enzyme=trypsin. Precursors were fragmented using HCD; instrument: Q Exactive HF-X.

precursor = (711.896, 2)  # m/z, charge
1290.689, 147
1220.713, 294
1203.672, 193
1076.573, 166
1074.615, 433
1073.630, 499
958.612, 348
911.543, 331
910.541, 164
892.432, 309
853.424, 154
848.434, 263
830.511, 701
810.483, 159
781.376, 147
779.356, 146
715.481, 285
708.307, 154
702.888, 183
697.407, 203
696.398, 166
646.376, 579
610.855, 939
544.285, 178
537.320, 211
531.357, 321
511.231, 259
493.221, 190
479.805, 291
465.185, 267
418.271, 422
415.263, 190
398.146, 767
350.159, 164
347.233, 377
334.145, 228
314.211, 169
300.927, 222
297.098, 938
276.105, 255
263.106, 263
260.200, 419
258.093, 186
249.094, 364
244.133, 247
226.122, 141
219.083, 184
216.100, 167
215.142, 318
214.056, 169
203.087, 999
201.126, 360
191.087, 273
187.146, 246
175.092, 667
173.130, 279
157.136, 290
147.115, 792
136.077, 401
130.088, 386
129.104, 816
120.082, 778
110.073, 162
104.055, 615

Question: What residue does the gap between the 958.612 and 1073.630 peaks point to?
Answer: Gap 115.018: aspartate (D), residue mass 115.027.

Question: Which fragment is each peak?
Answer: 147.12 is y1 +K, 260.20 is y2 +L, 347.23 is y3 +S, 418.27 is y4 +A, 531.36 is y5 +I, 715.48 is y7 +AI, 830.51 is y8 +D, 958.61 is y9 +K, 479.81 is y9^2+, 1073.63 is y10 +D, 537.32 is y10^2+, 1220.71 is y11 +F, 610.86 is y11^2+, 646.38 is y12^2+ +A, 203.09 is b2 +MA, 350.16 is b3 +F, 465.19 is b4 +D, 708.31 is b6 +KD, 779.36 is b7 +A, 892.43 is b8 +I, 129.10 is y1-H2O, 130.09 is y1-NH3, 314.21 is y6-NH3^2+, 1203.67 is y11-NH3, 175.09 is a2, 702.89 is precursor-H2O^2+, 173.13 is SL-CO internal, 201.13 is SL internal, 244.13 is DK internal, 263.11 is FD internal, 334.15 is AFD internal, 104.06 is imm. M, 120.08 is imm. F

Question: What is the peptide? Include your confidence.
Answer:
1) MAFDKDAIIASLK [0.99]

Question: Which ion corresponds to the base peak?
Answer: m/z: 203.087 | Ion: b2 | Description: the first 2 residues (MA), charge 1+

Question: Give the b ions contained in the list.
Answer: b2, b3, b4, b6, b7 and b8.

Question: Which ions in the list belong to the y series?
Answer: y1, y2, y3, y4, y5, y7, y8, y9, y10, y11 and y12.

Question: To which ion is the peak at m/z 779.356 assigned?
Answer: m/z 779.356 is assigned as b7, that is, the first 7 residues (MAFDKDA), charge 1+.